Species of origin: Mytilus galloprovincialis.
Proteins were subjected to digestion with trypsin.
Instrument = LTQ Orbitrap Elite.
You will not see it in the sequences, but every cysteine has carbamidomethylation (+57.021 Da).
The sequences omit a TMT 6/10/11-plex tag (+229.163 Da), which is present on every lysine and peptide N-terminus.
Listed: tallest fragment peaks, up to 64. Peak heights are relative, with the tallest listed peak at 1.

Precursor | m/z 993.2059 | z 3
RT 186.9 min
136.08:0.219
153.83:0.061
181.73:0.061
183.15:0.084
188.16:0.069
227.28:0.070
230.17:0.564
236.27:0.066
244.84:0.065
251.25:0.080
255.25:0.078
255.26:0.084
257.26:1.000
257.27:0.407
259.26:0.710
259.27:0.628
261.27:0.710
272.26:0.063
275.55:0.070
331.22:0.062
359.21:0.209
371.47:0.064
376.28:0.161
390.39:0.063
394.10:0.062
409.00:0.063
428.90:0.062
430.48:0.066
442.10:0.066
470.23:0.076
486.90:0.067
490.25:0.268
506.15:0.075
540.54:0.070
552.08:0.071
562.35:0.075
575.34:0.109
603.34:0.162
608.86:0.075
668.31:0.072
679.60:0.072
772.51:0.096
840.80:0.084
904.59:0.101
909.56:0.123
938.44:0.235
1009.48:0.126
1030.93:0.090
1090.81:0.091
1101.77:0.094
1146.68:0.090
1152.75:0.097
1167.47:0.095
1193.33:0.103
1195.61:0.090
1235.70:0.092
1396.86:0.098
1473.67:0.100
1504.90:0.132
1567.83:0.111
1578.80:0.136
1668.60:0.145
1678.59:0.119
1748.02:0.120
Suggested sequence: EMIGYDAATYEPLLDKFWK (0.90)
Modified residues: only the fixed ones
Molecular formula: C132[13C]12H216N25[15N]3O37S
Mass error: +1.4 ppm
Cleavages seen: 8 of 18
Order taken from the database: G4-D6, A8-E11, P12-F17
Fragment ions: 136.08 -> immonium Y; 230.17 -> tag ion; 331.22 -> a(1); 359.21 -> b(1); 376.28 -> y(1); 490.25 -> b(2); 562.35 -> y(2); 575.34 -> a(3); 603.34 -> b(3); 938.44 -> b(6); 1009.48 -> b(7); 1473.67 -> b(11)